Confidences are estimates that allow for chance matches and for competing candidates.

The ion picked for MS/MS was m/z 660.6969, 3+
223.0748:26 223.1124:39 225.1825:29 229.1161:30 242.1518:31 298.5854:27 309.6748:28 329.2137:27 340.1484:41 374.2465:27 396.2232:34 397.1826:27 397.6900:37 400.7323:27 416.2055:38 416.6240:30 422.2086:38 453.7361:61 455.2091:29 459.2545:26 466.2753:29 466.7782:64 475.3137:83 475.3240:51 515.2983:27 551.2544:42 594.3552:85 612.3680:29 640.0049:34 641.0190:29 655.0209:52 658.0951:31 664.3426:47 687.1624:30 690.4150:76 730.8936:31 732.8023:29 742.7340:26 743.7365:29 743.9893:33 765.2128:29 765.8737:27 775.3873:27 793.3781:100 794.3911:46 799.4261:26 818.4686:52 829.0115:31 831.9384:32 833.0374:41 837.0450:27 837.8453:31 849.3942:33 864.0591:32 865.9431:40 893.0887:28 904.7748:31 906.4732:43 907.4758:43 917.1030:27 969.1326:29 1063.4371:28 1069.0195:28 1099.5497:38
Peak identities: 475.32 y4; 690.42 y6; 818.47 y7; 466.28 y8^2+; 594.36 y10^2+; 422.21 b4; 551.25 b5; 664.34 b6; 793.38 b7; 906.47 b8; 453.74 b8^2+; 400.73 y7-18^2+; 775.39 b7-18; 655.02 precursor-17^3+; 907.48 b8 iso1
Interpretation: HGVQELEIE[+14.0157]LQSQLSKK (prob. 0.90)
Modified residues: methylation on E9
Explained intensity: 33%
Bond coverage: 9 of 16
Protein: Keratin, type I cytoskeletal 9 (KRT9, P35527)
Residues: 375-391
Measured neutral mass: 1979.069 Da
Order taken from the database: H1-Q4, S12-Q13, L14-K17

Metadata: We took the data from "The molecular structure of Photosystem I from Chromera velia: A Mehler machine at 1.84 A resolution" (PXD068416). The biological material was derived from Chromera velia. The proteins underwent trypsin digestion. What were the spectra measured on? timsTOF SCP.